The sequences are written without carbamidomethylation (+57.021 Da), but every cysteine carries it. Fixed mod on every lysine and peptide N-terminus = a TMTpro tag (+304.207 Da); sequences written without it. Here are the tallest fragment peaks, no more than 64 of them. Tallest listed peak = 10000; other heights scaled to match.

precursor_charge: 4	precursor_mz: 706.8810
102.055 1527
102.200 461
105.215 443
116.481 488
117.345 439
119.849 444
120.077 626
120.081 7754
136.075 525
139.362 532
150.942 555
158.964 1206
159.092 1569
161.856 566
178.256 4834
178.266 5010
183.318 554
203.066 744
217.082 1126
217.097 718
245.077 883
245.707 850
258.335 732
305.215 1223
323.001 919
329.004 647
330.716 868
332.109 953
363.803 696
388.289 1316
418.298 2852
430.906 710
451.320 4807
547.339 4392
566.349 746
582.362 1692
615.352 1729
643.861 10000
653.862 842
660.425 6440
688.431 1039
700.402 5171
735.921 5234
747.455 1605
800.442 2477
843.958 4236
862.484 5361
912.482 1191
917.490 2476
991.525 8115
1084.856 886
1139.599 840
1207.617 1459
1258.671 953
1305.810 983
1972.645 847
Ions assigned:
451.32 → y1 +K
566.35 → y2 +D
615.35 → y8++
643.86 → y9++ +G
700.40 → y10++ +I
735.92 → y11++ +A
800.44 → y12++ +E
843.96 → y13++ +S
917.49 → y14++ +F
418.30 → b1 +L
547.34 → b2 +E
660.43 → b3 +I
747.46 → b4 +S
862.48 → b5 +D
991.53 → b6 +E
1207.62 → b8-H2O
203.07 → internal SD
217.08 → internal SE
245.08 → internal DE
332.11 → internal SDE
102.06 → imm E
120.08 → imm F
305.22 → tag ion
Leading candidate: LEISDEFSEAIGALRGHEDK
Conf.: 99%
Monoisotopic mass: 2823.4900 Da
Matched intensity: 70%
Bond coverage: 14 of 19
Protein's organism: Mus musculus
Residues whose order the peaks leave open: A13-E18

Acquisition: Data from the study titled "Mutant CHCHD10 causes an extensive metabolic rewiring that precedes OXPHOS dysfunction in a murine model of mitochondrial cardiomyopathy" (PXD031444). In terms of species, the sample is from Mus musculus. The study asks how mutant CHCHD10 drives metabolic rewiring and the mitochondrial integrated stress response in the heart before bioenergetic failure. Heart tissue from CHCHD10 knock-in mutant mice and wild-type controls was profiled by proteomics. Experimental condition: material: heart. Protease: trypsin. Tandem mass spectra were obtained on Orbitrap Fusion Lumos by means of HCD fragmentation.